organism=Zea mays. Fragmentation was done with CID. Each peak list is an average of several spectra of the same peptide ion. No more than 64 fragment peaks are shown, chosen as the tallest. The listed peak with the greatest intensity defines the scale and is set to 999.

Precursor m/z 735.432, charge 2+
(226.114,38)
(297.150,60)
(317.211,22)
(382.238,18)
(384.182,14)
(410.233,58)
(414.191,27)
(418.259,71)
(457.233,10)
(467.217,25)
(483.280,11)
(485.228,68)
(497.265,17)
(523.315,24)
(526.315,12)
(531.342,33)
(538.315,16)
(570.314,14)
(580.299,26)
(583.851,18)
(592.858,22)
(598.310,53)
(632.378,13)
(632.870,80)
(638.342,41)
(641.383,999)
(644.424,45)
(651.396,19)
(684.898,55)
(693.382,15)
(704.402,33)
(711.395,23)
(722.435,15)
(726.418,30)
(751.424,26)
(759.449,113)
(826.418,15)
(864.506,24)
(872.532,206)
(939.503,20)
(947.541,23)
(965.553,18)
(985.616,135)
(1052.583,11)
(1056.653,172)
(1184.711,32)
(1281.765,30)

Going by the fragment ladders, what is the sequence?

The precursor is at m/z 735.432, its charge is 2+, and its neutral mass is 1468.849 Da.

y ladder, read from the C-terminal end, beginning with water plus a proton (19.018):
y(n) 317.211: +298.193 = a gap of unknown composition
y(n) 418.259: +101.048 = T
y(n) 531.342: +113.083 = L/I
y(n) 644.424: +113.082 = L/I
y(n) 759.449: +115.025 = D
y(n) 872.532: +113.083 = L/I
y(n) 985.616: +113.084 = L/I
y(n) 1056.653: +71.037 = A
y(n) 1184.711: +128.058 = Q
y(n) 1281.765: +97.054 = P
From the last y ion up to MH+: 188.09 = a gap that fits S + T (order open)

b ions, from the N-terminus, starting at a proton (1.007):
b(n) 414.191: +413.184 = a gap of unknown composition
b(n) 485.228: +71.037 = A
b(n) 598.310: +113.082 = L/I
b(n) 711.395: +113.085 = L/I
b(n) 826.418: +115.023 = D
b(n) 939.503: +113.085 = L/I
b(n) 1052.583: +113.080 = L/I

That gives {188.09}PQALLDLLT{298.193}; these steps do not settle the rest. Read L as L or I.

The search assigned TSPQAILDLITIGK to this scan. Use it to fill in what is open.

TS accounts for the 188.09 gap (calc. 188.080).
IGK accounts for the 298.193 gap (calc. 298.200).
Its calculated mass is 1468.850 Da, and the precursor gives 1468.849.

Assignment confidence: confident, 99%
Fragment matches: internal-PQ 226.114; internal-PQA 297.150; y3 317.211; internal-SPQA 384.182; internal-PQAI 410.233; b4 414.191; y4 418.259; a5 457.233; b5-H2O 467.217; b5 485.228; internal-PQAIL 523.315; y5 531.342; a6 570.314; b6-H2O 580.299; y11-H2O^2 583.851; y11^2 592.858; b6 598.310; y12-H2O^2 632.378; y12-NH3^2 632.870; internal-PQAILD 638.342; y12^2 641.383; y6 644.424; y13^2 684.898; b7-H2O 693.382; b7 711.395; prec-H2O^2 726.418; y7 759.449; b8 826.418; y8 872.532; b9 939.503; y9 985.616; b10 1052.583; y10 1056.653; y11 1184.711; y12 1281.765